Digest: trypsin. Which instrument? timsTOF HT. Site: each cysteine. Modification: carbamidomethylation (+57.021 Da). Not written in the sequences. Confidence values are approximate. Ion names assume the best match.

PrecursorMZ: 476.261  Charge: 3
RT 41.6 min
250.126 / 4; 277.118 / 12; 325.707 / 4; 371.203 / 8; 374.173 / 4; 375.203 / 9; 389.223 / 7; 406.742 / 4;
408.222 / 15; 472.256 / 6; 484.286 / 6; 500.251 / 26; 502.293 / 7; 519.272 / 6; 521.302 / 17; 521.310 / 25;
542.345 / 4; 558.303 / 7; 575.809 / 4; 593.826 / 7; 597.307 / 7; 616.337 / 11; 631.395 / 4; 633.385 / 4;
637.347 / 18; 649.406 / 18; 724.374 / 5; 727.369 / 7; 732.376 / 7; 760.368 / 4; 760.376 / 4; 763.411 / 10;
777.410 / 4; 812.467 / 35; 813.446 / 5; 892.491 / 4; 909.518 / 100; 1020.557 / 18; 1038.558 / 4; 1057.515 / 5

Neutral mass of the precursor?
In daltons, 1425.761, from (m/z − 1.00728) × 3.

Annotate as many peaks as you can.
408.22 [y3 +NFK] | 521.31 [y4 +I] | 649.41 [y5 +K] | 812.47 [y6 +Y] | 406.74 [y6²⁺] | 909.52 [y7 +P] | 1038.56 [y8 +E] | 389.22 [b3 +QIF] | 892.49 [y7-NH3] | 1020.56 [y8-H2O] | 371.20 [b3-H2O] | 500.25 [b4-H2O] | 597.31 [b5-H2O] | 760.37 [b6-H2O] | 558.30 [b9-H2O²⁺] | 277.12 [int. FE] | 374.17 [int. FEP] | 375.20 [int. INF] | 763.41 [int. PYKINF]

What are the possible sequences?
1. QIFEPYKINFK (almost certain, 99%)

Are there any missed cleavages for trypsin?
The missed-cleavage count is 1, with no cut after K7.

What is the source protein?
S9 family peptidase (D1632_12775, A0A3M7L6X9), residues 181 to 191; number of other genes with the same peptide: 1.

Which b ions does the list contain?
b3.